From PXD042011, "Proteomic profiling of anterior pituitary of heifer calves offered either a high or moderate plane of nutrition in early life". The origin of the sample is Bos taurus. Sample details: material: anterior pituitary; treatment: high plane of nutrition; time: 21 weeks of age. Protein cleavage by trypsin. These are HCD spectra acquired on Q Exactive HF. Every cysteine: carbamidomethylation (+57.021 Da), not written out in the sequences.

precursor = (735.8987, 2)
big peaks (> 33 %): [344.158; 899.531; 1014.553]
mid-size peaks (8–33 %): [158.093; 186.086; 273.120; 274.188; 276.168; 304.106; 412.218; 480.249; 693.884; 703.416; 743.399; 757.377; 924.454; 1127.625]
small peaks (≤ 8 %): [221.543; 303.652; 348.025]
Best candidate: ASNALDPVSVQLTR
Probability correct: 0.90
Close rivals: -
Modifications: none
Chemical formula: C62H107N19O22
Bond coverage: 6 of 13
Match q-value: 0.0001
From protein: Lysosomal Pro-X carboxypeptidase (PRCP, Q2TA14)
Residues: 464-477
Neutral mass: 1469.783 Da
Peaks accounted for: 276.168 = y2 | 703.416 = y6 | 899.531 = y8 | 1014.553 = y9 | 273.120 = b3 | 344.158 = b4 | 158.093 = y1-NH3 | 186.086 = int NA